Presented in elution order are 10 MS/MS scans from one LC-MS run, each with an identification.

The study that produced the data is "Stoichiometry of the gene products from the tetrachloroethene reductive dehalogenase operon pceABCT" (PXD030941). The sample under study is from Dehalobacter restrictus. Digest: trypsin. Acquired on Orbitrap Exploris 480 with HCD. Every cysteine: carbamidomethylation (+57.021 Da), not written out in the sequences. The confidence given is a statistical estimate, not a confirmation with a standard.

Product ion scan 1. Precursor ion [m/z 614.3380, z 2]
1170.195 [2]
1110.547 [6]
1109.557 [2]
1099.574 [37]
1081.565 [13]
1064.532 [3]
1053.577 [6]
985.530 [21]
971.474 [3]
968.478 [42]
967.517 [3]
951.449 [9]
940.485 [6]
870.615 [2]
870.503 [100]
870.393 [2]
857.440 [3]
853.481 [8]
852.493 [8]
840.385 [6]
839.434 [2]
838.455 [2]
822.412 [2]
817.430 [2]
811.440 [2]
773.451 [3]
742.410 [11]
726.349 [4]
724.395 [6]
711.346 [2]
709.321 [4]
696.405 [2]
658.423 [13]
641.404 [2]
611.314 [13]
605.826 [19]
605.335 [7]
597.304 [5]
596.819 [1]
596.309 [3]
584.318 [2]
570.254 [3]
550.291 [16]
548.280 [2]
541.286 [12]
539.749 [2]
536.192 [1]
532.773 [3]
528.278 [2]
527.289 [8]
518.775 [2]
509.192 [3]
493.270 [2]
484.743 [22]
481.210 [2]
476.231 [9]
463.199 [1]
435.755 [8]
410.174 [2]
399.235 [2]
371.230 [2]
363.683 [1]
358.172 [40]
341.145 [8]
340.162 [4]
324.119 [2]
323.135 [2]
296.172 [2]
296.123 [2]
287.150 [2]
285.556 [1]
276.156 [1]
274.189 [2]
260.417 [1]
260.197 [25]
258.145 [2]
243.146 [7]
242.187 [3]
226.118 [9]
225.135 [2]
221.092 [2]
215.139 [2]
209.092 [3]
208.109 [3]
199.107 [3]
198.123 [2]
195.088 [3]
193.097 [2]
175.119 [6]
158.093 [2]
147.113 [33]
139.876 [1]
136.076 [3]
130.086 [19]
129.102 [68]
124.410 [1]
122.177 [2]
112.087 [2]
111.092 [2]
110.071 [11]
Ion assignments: 147.113 [y1], 260.197 [y2], 658.423 [y5], 773.451 [y6], 870.503 [y7], 435.755 [y7 2+], 985.530 [y8], 493.270 [y8 2+], 1099.574 [y9], 550.291 [y9 2+], 243.146 [b2], 358.172 [b3], 570.254 [b5], 726.349 [b6], 363.683 [b6 2+], 839.434 [b7], 968.478 [b8], 484.743 [b8 2+], 1081.565 [b9], 541.286 [b9 2+], 129.102 [y1-H2O], 130.086 [y1-NH3], 242.187 [y2-H2O], 371.230 [y3-H2O], 641.404 [y5-NH3], 852.493 [y7-H2O], 853.481 [y7-NH3], 967.517 [y8-H2O], 225.135 [b2-H2O], 226.118 [b2-NH3], 340.162 [b3-H2O], 341.145 [b3-NH3], 709.321 [b6-NH3], 822.412 [b7-NH3], 951.449 [b8-NH3], 476.231 [b8-NH3 2+], 1064.532 [b9-NH3], 532.773 [b9-NH3 2+], 811.440 [a7], 940.485 [a8], 605.335 [precursor-H2O 2+], 605.826 [precursor-NH3 2+], 399.235 [int(RIE)], 611.314 [int(PDRIE)], 724.395 [int(PDRIEI)], 112.087 [imm(R-NH3)]
Sequence: KNDPDRIEIK (99%)
Calculated monoisotopic mass: 1226.6619 Da; Observed mass: 1226.661 Da

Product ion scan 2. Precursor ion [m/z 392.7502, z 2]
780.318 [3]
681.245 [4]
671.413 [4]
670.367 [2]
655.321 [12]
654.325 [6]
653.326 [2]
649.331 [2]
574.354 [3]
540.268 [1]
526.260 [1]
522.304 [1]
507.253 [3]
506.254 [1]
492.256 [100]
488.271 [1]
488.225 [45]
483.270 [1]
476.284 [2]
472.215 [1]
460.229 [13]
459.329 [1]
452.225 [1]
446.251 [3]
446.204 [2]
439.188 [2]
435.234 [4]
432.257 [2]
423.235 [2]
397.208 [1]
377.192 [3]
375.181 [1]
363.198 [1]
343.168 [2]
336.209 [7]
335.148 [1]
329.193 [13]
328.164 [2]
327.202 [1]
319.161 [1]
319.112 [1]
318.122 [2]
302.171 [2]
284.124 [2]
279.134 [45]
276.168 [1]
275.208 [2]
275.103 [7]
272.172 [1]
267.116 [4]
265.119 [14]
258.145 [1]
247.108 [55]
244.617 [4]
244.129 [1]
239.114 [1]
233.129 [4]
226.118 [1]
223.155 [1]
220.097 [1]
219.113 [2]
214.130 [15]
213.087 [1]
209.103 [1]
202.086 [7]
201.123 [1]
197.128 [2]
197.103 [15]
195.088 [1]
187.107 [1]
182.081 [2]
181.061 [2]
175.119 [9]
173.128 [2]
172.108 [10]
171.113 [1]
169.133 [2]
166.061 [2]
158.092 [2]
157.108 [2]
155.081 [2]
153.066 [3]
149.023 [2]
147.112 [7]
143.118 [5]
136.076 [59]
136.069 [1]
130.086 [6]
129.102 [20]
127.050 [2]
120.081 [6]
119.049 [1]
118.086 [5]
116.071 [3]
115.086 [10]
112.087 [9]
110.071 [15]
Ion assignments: 147.112 [y1], 275.208 [y2], 459.329 [y4], 574.354 [y5], 671.413 [y6], 336.209 [y6 2+], 397.208 [b4], 129.102 [y1-H2O], 130.086 [y1-NH3], 327.202 [y6-H2O 2+]
Sequence: LPDALKK (90%)
Calculated monoisotopic mass: 783.4854 Da; Observed mass: 783.486 Da

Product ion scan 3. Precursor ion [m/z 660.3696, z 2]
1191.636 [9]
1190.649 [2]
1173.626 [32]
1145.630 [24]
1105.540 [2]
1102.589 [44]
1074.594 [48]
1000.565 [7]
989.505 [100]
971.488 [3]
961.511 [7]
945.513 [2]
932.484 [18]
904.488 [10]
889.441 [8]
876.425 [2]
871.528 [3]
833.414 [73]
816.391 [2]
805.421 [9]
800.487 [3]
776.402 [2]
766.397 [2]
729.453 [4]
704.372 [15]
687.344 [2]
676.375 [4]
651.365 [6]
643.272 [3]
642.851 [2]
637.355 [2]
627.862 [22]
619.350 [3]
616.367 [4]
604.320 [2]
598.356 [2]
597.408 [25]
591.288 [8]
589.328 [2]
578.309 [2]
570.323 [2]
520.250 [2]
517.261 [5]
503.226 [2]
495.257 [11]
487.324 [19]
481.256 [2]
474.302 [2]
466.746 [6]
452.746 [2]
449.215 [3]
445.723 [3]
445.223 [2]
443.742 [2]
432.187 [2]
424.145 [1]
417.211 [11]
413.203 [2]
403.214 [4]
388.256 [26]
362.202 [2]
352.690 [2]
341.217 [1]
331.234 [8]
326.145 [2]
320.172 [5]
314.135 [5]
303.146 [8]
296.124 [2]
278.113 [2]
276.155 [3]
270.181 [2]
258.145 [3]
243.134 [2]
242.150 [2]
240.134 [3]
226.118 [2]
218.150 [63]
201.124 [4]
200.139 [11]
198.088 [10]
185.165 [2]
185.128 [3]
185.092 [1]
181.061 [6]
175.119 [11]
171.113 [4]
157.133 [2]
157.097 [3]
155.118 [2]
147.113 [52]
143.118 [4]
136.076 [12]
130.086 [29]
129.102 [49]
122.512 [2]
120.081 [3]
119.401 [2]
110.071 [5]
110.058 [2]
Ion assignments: 147.113 [y1], 218.150 [y2], 331.234 [y3], 388.256 [y4], 487.324 [y5], 616.367 [y6], 729.453 [y7], 800.487 [y8], 871.528 [y9], 1000.565 [y10], 320.172 [b2], 449.215 [b3], 520.250 [b4], 591.288 [b5], 704.372 [b6], 352.690 [b6 2+], 833.414 [b7], 417.211 [b7 2+], 932.484 [b8], 466.746 [b8 2+], 989.505 [b9], 495.257 [b9 2+], 1102.589 [b10], 1173.626 [b11], 129.102 [y1-H2O], 130.086 [y1-NH3], 200.139 [y2-H2O], 201.124 [y2-NH3], 598.356 [y6-H2O], 570.323 [y11-NH3 2+], 303.146 [b2-NH3], 432.187 [b3-NH3], 503.226 [b4-NH3], 687.344 [b6-NH3], 816.391 [b7-NH3], 971.488 [b9-H2O], 578.309 [b11-H2O 2+], 676.375 [a6], 805.421 [a7], 904.488 [a8], 961.511 [a9], 1074.594 [a10], 1145.630 [a11], 651.365 [precursor-H2O 2+], 143.118 [int(GL-CO)], 157.097 [int(VG)], 157.133 [int(AL-CO)], 171.113 [int(GL)], 185.128 [int(AL)], 242.150 [int(GLA)], 243.134 [int(LE)], 270.181 [int(VGL)], 341.217 [int(VGLA)], 136.076 [imm(Y)]
Sequence: YREAALEVGLAK (99%)
Calculated monoisotopic mass: 1318.7245 Da; Observed mass: 1318.725 Da

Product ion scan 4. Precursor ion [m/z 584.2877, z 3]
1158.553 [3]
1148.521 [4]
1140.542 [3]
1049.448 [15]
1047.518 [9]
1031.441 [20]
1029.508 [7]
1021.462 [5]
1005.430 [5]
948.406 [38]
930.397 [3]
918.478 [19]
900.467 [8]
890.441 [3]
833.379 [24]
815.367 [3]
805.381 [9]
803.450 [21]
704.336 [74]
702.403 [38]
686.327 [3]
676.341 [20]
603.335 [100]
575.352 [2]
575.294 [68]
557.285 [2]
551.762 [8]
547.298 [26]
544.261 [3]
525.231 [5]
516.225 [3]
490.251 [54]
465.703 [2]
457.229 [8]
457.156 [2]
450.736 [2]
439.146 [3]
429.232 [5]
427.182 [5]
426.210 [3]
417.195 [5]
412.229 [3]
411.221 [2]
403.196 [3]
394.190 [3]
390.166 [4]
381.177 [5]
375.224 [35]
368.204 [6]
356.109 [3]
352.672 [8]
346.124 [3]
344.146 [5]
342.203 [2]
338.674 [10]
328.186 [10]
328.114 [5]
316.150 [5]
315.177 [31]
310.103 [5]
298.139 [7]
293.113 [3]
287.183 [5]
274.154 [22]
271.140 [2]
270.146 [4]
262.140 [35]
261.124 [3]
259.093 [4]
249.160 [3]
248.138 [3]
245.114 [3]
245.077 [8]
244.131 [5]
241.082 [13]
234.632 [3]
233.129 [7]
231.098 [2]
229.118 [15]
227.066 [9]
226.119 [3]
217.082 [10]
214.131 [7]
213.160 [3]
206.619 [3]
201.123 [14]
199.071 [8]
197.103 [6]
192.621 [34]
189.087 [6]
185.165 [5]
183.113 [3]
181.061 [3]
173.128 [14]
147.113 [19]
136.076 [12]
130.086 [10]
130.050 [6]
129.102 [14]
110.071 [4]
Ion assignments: 147.113 [y1], 262.140 [y2], 375.224 [y3], 490.251 [y4], 603.335 [y5], 702.403 [y6], 803.450 [y7], 918.478 [y8], 1047.518 [y9], 214.131 [b2], 315.177 [b3], 412.229 [b4], 206.619 [b4 2+], 575.294 [b5], 704.336 [b6], 352.672 [b6 2+], 833.379 [b7], 417.195 [b7 2+], 948.406 [b8], 1049.448 [b9], 525.231 [b9 2+], 1148.521 [b10], 129.102 [y1-H2O], 130.086 [y1-NH3], 244.131 [y2-H2O], 245.114 [y2-NH3], 900.467 [y8-H2O], 450.736 [y8-H2O 2+], 1029.508 [y9-H2O], 1158.553 [y10-H2O], 197.103 [b2-NH3], 557.285 [b5-H2O], 686.327 [b6-H2O], 815.367 [b7-H2O], 930.397 [b8-H2O], 465.703 [b8-H2O 2+], 1031.441 [b9-H2O], 516.225 [b9-H2O 2+], 287.183 [a3], 547.298 [a5], 676.341 [a6], 805.381 [a7], 1021.462 [a9], 173.128 [int(TV-CO)], 183.113 [int(TV-H2O)], 185.165 [int(VI-CO)], 189.087 [int(DT-CO)], 199.071 [int(DT-H2O)], 201.123 [int(TV)], 213.160 [int(VI)], 217.082 [int(DT)], 227.066 [int(ED-H2O)], 229.118 [int(ID)], 231.098 [int(EE-CO)], 233.129 [int(PY-CO)], 241.082 [int(EE-H2O)], 245.077 [int(ED)], 259.093 [int(EE)], 261.124 [int(PY)], 293.113 [int(YE)], 298.139 [int(DTV-H2O)], 316.150 [int(DTV)], 328.114 [int(EDT-H2O)], 328.186 [int(VID)], 342.203 [int(IDL)], 344.146 [int(DLD)], 346.124 [int(EDT)], 390.166 [int(PYE)], 429.232 [int(DTVI)], 457.229 [int(IDLD)], 136.076 [imm(Y)]
Sequence: GRTPYEEDTVIDLDK (99%)
Calculated monoisotopic mass: 1749.8421 Da; Observed mass: 1749.841 Da

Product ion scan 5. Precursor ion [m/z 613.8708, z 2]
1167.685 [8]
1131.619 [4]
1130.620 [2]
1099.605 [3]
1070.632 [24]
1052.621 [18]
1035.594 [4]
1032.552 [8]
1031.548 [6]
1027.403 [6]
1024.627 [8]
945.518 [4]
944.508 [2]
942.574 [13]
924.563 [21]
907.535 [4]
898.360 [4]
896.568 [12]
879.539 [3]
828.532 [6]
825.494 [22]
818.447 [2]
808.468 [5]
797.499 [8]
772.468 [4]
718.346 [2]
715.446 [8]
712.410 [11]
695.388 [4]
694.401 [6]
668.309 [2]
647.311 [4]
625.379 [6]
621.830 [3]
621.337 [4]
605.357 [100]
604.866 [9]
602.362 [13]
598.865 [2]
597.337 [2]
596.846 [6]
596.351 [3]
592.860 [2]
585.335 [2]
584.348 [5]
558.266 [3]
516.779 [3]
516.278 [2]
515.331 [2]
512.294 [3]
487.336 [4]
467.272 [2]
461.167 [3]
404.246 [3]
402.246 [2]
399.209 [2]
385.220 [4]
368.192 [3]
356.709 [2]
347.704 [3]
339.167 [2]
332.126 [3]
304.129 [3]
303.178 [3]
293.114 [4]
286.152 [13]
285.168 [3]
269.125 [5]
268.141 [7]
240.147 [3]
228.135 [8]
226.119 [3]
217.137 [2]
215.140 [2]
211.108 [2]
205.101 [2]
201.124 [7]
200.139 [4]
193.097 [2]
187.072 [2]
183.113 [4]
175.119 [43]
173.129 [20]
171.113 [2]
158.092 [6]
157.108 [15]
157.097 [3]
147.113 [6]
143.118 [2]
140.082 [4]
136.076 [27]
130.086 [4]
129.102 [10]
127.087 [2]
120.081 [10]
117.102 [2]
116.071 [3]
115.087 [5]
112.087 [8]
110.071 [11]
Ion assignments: 175.119 [y1], 303.178 [y2], 402.246 [y3], 515.331 [y4], 602.362 [y5], 715.446 [y6], 828.532 [y7], 942.574 [y8], 1070.632 [y9], 285.168 [b2], 399.209 [b3], 512.294 [b4], 625.379 [b5], 712.410 [b6], 356.709 [b6 2+], 825.494 [b7], 924.563 [b8], 1052.621 [b9], 157.108 [y1-H2O], 158.092 [y1-NH3], 286.152 [y2-NH3], 385.220 [y3-NH3], 584.348 [y5-H2O], 585.335 [y5-NH3], 268.141 [b2-NH3], 694.401 [b6-H2O], 695.388 [b6-NH3], 347.704 [b6-H2O 2+], 808.468 [b7-NH3], 404.246 [b7-H2O 2+], 907.535 [b8-NH3], 1035.594 [b9-NH3], 797.499 [a7], 896.568 [a8], 1024.627 [a9], 604.866 [precursor-H2O 2+], 605.357 [precursor-NH3 2+], 173.129 [int(LS-CO)], 183.113 [int(LS-H2O)], 200.139 [int(NL-CO)], 201.124 [int(LS)], 228.135 [int(NL)], 112.087 [imm(R-NH3)]
Sequence: RQNLLSLVQR (99%)
Calculated monoisotopic mass: 1225.7255 Da; Observed mass: 1225.727 Da

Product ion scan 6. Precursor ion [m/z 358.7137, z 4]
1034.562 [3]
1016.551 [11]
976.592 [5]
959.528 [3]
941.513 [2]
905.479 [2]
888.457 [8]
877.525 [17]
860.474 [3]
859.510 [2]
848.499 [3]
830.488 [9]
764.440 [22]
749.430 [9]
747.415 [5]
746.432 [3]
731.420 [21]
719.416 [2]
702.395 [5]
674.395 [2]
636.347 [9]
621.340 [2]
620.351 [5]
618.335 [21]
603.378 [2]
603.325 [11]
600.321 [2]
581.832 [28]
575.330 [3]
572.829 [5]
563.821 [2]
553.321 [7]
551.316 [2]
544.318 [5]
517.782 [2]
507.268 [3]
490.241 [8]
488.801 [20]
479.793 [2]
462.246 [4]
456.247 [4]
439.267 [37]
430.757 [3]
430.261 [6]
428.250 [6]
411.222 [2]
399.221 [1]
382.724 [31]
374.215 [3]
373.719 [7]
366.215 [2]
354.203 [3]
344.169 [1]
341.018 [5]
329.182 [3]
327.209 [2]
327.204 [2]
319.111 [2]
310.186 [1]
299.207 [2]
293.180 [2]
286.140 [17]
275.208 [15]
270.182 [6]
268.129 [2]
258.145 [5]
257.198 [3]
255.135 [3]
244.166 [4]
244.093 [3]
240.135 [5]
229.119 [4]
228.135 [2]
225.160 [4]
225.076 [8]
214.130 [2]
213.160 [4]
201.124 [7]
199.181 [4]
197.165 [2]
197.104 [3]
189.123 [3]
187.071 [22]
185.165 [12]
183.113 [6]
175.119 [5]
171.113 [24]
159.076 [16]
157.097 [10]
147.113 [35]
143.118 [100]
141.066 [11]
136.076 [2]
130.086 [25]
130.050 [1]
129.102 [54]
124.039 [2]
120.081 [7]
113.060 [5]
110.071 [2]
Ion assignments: 147.113 [y1], 275.208 [y2], 551.316 [y4], 764.440 [y6], 382.724 [y6 2+], 877.525 [y7], 439.267 [y7 2+], 293.180 [y7 3+], 976.592 [y8], 488.801 [y8 2+], 553.321 [y9 2+], 581.832 [y10 2+], 171.113 [b2], 270.182 [b3], 327.204 [b4], 456.247 [b5], 129.102 [y1-H2O], 130.086 [y1-NH3], 257.198 [y2-H2O], 746.432 [y6-H2O], 747.415 [y6-NH3], 373.719 [y6-H2O 2+], 374.215 [y6-NH3 2+], 859.510 [y7-H2O], 430.261 [y7-H2O 2+], 430.757 [y7-NH3 2+], 479.793 [y8-H2O 2+], 544.318 [y9-H2O 2+], 572.829 [y10-H2O 2+], 143.118 [a2], 299.207 [a4], 428.250 [a5], 157.097 [int(VG)], 159.076 [int(GE-CO)], 185.165 [int(LV-CO)], 187.071 [int(GE)], 201.124 [int(EV-CO)], 213.160 [int(LV)], 214.130 [int(GR)], 229.119 [int(EV)], 240.135 [int(EK-H2O)], 258.145 [int(EK)], 268.129 [int(VGE-H2O)], 286.140 [int(VGE)], 399.221 [int(LVGE)], 490.241 [int(GRFE)], 120.081 [imm(F)]
Sequence: GLVGEVIGRFEKK (99%)
Calculated monoisotopic mass: 1430.8245 Da; Observed mass: 1430.826 Da

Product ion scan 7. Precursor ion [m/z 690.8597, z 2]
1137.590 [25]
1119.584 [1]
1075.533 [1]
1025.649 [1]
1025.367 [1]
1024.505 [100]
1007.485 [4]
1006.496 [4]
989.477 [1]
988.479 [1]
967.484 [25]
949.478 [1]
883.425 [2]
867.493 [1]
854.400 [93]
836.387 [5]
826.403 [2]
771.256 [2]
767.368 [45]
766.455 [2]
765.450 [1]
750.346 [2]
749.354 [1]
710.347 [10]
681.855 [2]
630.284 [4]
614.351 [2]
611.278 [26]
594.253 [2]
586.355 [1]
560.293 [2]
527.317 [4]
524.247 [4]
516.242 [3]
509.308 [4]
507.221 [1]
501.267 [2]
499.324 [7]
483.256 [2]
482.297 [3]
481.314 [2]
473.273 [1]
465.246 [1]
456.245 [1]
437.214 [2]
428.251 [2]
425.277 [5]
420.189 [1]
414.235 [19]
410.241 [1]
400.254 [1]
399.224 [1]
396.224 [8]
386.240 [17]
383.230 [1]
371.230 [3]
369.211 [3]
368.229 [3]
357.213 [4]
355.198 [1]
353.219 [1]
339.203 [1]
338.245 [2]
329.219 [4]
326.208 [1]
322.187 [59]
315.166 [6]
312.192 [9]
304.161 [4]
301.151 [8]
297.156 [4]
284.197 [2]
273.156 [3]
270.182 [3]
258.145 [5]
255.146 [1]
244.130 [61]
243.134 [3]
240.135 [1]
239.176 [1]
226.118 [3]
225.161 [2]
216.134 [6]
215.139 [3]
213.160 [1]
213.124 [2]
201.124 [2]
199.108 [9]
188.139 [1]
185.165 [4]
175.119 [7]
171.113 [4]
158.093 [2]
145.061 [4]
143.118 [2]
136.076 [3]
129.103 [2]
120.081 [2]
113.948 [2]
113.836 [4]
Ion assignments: 175.119 [y1], 322.187 [y2], 437.214 [y3], 524.247 [y4], 611.278 [y5], 710.347 [y6], 767.368 [y7], 854.400 [y8], 967.484 [y9], 1024.505 [y10], 1137.590 [y11], 145.061 [b2], 244.130 [b3], 357.213 [b4], 414.235 [b5], 527.317 [b6], 614.351 [b7], 158.093 [y1-NH3], 420.189 [y3-NH3], 507.221 [y4-NH3], 594.253 [y5-NH3], 749.354 [y7-H2O], 750.346 [y7-NH3], 836.387 [y8-H2O], 949.478 [y9-H2O], 1006.496 [y10-H2O], 1007.485 [y10-NH3], 1119.584 [y11-H2O], 560.293 [y11-H2O 2+], 226.118 [b3-H2O], 339.203 [b4-H2O], 396.224 [b5-H2O], 509.308 [b6-H2O], 216.134 [a3], 329.219 [a4], 386.240 [a5], 499.324 [a6], 586.355 [a7], 681.855 [precursor-H2O 2+], 143.118 [int(LG-CO)], 171.113 [int(LG)], 185.165 [int(VL-CO)], 201.124 [int(LS)], 213.160 [int(VL)], 240.135 [int(GLS-H2O)], 258.145 [int(GLS)], 270.182 [int(GVL)], 284.197 [int(LGL)], 315.166 [int(GLSG)], 371.230 [int(LGLS)], 120.081 [imm(F)]
Sequence: SGVLGLSGVSSDFR (99%)
Calculated monoisotopic mass: 1379.7045 Da; Observed mass: 1379.705 Da

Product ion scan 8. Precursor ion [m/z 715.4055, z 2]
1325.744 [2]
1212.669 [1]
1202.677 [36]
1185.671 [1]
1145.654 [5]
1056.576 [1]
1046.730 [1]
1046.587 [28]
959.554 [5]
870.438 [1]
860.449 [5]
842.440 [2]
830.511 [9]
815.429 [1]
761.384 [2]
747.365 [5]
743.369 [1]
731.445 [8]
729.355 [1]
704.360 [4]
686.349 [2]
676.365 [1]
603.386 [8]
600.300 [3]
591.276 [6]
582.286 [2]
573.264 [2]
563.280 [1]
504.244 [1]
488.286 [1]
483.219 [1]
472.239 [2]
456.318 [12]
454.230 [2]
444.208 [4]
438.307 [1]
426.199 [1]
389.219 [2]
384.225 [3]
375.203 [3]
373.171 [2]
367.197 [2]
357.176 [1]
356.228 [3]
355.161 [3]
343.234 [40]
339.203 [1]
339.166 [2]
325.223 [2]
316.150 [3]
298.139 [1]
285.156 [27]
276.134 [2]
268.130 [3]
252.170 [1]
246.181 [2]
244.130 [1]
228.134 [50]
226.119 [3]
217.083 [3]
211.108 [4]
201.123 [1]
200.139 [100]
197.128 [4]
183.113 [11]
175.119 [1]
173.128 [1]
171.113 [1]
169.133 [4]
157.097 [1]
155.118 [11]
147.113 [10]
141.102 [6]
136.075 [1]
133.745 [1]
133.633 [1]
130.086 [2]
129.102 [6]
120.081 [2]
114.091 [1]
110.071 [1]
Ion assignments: 147.113 [y1], 246.181 [y2], 343.234 [y3], 456.318 [y4], 603.386 [y5], 731.445 [y6], 830.511 [y7], 959.554 [y8], 1046.587 [y9], 1145.654 [y10], 1202.677 [y11], 228.134 [b2], 285.156 [b3], 384.225 [b4], 600.300 [b6], 129.102 [y1-H2O], 130.086 [y1-NH3], 325.223 [y3-H2O], 438.307 [y4-H2O], 211.108 [b2-NH3], 268.130 [b3-NH3], 367.197 [b4-NH3], 454.230 [b5-NH3], 582.286 [b6-H2O], 200.139 [a2], 356.228 [a4], 157.097 [int(GV)], 169.133 [int(PV-CO)], 171.113 [int(IG)], 197.128 [int(PV)], 217.083 [int(SE)], 226.119 [int(GVS-H2O)], 244.130 [int(GVS)], 276.134 [int(QF)], 298.139 [int(VSE-H2O)], 316.150 [int(VSE)], 339.166 [int(EVQ-H2O)], 357.176 [int(EVQ)], 373.171 [int(GVSE)], 375.203 [int(VQF)], 389.219 [int(QFL)], 444.208 [int(SEVQ)], 488.286 [int(VQFL)], 504.244 [int(EVQF)], 120.081 [imm(F)]
Sequence: NIGVSEVQFLPVK (99%)
Calculated monoisotopic mass: 1428.7977 Da; Observed mass: 1428.796 Da

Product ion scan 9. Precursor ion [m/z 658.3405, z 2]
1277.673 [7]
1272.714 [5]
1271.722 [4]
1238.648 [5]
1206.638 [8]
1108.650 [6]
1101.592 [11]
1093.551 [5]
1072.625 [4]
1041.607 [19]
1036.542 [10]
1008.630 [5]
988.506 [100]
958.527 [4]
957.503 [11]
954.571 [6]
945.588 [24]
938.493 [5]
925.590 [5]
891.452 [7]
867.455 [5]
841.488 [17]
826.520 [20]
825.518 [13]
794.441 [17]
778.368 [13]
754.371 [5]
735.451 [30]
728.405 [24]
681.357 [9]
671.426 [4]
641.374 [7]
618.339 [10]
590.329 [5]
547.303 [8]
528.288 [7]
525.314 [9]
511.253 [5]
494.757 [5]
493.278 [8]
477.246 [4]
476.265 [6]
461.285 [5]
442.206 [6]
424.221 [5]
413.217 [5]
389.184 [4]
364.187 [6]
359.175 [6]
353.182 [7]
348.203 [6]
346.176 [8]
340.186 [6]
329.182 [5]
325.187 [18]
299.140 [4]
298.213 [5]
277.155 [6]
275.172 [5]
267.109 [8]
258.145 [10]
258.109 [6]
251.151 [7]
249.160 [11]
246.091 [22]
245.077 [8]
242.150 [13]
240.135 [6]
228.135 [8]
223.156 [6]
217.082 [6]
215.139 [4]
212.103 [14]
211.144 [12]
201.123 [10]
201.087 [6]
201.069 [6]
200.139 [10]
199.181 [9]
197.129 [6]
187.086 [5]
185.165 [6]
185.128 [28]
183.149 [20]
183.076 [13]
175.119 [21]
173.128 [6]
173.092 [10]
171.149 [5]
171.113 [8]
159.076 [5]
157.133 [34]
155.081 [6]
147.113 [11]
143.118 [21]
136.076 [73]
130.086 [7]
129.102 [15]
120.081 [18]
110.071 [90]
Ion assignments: 147.113 [y1], 275.172 [y3], 493.278 [y5], 794.441 [y8], 957.503 [y9], 246.091 [b2], 359.175 [b3], 129.102 [y1-H2O], 130.086 [y1-NH3], 200.139 [y2-H2O], 201.123 [y2-NH3], 258.145 [y3-NH3], 329.182 [y4-NH3], 120.081 [imm(F)], 136.076 [imm(Y)]
Sequence: MNLYSTIFAGAK (99%)
Calculated monoisotopic mass: 1314.6642 Da; Observed mass: 1314.666 Da
Apparently also in the isolation window: IAIITDHSVTPIEHLPLCAAMAVR, charge 4, m/z 657.86; its peaks: 175.119 [y1], 185.128 [b2], 298.213 [b3], 476.265 [y4], 547.303 [y5], 618.339 [y6], 778.368 [y7], 891.452 [y8], 988.506 [y9], 1101.592 [y10], 1238.648 [y11]

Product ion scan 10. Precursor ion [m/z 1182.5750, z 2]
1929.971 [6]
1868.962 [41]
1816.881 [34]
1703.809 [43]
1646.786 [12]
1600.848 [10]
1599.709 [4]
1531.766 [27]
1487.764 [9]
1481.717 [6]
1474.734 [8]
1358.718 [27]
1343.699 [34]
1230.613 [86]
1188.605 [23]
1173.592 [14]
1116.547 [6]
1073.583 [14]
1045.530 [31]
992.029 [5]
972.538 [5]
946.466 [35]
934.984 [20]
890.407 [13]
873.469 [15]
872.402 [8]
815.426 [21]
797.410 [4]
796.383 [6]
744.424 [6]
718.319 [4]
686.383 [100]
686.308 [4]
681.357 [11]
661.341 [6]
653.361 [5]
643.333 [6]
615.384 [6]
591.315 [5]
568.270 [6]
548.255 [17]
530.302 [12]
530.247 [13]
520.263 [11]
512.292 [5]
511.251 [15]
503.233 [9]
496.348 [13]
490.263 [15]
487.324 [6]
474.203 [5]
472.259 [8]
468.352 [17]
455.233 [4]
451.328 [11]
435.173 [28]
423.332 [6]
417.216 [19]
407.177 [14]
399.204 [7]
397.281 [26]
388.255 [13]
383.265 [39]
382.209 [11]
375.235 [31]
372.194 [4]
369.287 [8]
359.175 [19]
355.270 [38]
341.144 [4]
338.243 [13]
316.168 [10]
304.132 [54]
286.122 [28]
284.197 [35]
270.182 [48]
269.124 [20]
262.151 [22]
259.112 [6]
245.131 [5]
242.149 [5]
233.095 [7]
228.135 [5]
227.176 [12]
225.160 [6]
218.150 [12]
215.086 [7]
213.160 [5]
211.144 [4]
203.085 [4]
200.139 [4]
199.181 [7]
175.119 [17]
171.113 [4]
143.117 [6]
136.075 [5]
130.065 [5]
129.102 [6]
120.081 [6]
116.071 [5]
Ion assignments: 175.119 [y1], 262.151 [y2], 375.235 [y3], 490.263 [y4], 686.383 [y6], 815.426 [y7], 946.466 [y8], 1045.530 [y9], 1173.592 [y10], 1230.613 [y11], 1343.699 [y12], 1474.734 [y13], 1531.766 [y14], 1646.786 [y15], 1703.809 [y16], 1816.881 [y17], 1929.971 [y18], 233.095 [b2], 304.132 [b3], 435.173 [b4], 548.255 [b5], 661.341 [b6], 890.407 [b9], 797.410 [y7-H2O], 215.086 [b2-H2O], 286.122 [b3-H2O], 530.247 [b5-H2O], 643.333 [b6-H2O], 872.402 [b9-H2O], 407.177 [a4], 520.263 [a5], 143.117 [int(LG-CO)], 171.113 [int(LG)], 199.181 [int(IL-CO)], 200.139 [int(QV-CO)], 203.085 [int(AM)], 227.176 [int(IL)], 228.135 [int(QV)], 245.131 [int(MI)], 284.197 [int(ILG)], 316.168 [int(AMI)], 359.175 [int(QVM)], 417.216 [int(TAMI)]
Sequence: MTAMILGDGMLGQVMEPVDISR (99%)
Calculated monoisotopic mass: 2363.1357 Da; Observed mass: 2363.135 Da